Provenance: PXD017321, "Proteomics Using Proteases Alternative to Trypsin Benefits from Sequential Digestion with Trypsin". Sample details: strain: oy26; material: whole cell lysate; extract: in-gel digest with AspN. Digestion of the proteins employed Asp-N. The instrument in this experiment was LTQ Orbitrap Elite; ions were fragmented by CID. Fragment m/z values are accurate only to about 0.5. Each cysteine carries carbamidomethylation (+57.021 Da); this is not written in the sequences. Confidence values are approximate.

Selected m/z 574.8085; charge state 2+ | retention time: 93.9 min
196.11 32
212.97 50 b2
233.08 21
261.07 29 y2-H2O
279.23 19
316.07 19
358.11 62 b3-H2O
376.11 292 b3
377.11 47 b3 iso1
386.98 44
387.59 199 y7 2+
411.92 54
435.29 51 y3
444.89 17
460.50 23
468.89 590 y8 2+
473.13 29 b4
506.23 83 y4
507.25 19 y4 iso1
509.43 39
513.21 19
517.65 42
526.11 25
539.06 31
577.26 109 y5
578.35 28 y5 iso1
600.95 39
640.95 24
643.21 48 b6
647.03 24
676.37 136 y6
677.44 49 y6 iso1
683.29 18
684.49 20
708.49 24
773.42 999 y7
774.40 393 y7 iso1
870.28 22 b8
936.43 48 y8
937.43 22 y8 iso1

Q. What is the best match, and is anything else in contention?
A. {"DPYPVAARFL": 0.99}

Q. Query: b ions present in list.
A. b2, b3, b4, b6 and b8.

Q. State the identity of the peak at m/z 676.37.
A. That peak, m/z 676.37, is y6: the last 6 residues (VAARFL), charge 1+.

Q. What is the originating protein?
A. Fatty acid synthase subunit beta (fas1, Q9UUG0), residues 977 to 986.

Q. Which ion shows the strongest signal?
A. m/z 773.42 is assigned as y7, that is, the last 7 residues (PVAARFL), charge 1+.